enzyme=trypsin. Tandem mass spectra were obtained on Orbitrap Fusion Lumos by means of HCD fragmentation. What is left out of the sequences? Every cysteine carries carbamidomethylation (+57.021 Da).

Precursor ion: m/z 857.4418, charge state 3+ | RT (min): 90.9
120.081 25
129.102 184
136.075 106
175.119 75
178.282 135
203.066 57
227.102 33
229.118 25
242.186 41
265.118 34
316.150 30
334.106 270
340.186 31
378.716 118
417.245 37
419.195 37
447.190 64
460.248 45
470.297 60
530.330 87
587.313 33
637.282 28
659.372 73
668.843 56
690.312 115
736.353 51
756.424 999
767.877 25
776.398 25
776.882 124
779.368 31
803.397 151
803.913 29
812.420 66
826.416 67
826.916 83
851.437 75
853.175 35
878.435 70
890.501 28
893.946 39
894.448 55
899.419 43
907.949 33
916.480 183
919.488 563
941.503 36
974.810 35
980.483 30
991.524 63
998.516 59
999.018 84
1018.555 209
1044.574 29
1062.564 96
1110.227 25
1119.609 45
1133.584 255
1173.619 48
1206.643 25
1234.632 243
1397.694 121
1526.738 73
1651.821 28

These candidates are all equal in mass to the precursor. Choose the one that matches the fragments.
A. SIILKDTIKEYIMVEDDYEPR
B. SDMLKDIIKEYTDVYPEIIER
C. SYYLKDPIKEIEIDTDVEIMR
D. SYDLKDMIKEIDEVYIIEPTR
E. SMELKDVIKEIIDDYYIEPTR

The peptide is SDMLKDIIKEYTDVYPEIIER (B).

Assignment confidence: 0.99
Matched peaks:
175.119	y1
417.245	y3
530.330	y4
659.372	y5
756.424	y6
378.716	y6^2+
919.488	y7
460.248	y7^2+
1018.555	y8
1133.584	y9
1234.632	y10
1397.694	y11
1526.738	y12
998.516	y16^2+
1062.564	y17^2+
203.066	b2
334.106	b3
447.190	b4
690.312	b6
803.397	b7
916.480	b8
1044.574	b9
1173.619	b10
587.313	b10^2+
668.843	b11^2+
776.882	b13^2+
1651.821	b14
826.416	b14^2+
907.949	b15^2+
767.877	b13-H2O^2+
419.195	a4
851.437	parent-H2O^3+
227.102	internal PE
229.118	internal DI
242.186	internal LK
265.118	internal YT
316.150	internal TDV
340.186	internal PEI
470.297	internal LKDI
136.075	immonium Y
826.916	b14^2+ 13C
999.018	y16^2+ 13C